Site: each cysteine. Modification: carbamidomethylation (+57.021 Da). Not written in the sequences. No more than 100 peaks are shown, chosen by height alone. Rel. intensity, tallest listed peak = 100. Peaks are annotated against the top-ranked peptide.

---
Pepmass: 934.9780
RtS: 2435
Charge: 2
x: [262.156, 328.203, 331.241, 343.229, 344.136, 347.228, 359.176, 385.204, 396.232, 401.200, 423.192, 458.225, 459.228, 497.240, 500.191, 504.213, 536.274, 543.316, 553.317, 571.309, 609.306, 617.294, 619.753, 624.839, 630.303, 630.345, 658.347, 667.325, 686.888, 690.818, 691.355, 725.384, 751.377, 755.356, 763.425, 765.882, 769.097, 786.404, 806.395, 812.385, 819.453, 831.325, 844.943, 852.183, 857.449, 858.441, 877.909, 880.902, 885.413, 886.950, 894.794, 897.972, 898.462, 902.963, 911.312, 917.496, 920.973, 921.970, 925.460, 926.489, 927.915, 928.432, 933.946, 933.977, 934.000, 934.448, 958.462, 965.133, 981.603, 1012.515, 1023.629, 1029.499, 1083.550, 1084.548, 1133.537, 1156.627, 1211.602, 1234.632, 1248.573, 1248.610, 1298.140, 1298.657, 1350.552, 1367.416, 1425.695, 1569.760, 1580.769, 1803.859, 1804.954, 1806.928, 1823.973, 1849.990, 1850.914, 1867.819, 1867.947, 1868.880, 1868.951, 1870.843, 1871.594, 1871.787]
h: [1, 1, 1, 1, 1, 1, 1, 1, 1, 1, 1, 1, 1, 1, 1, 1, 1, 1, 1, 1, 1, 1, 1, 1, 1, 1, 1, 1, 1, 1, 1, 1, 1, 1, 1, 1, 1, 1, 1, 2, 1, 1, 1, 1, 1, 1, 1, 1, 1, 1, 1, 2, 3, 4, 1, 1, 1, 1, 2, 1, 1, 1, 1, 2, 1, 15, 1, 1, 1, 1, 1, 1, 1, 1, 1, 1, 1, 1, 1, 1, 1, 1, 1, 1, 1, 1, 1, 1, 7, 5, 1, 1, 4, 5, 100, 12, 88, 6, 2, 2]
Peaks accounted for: 812.39 y6; 1012.52 y8; 1083.55 y9; 1211.60 y10; 1298.66 y11; 458.23 b4; 571.31 b5; 658.35 b6; 786.40 b7; 857.45 b8; 1156.63 b11; 755.36 y13-NH3²⁺; 543.32 a5; 630.35 a6; 1868.95 prec; 459.23 b4 M+1; 1084.55 y9 M+1
Candidate peptides:
1. KVDDLSQASLVYLM[Oxidation]DR	90%
Theoretical neutral mass: 1867.9350 Da
Intensity explained: 33%
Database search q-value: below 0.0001

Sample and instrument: The sample originates from Chryseobacterium nematophagum. The sample: material: culture supernatant (secreted proteins); time: overnight culture; extract: TCA precipitation. The sample was digested using trypsin. Acquired on timsTOF HT.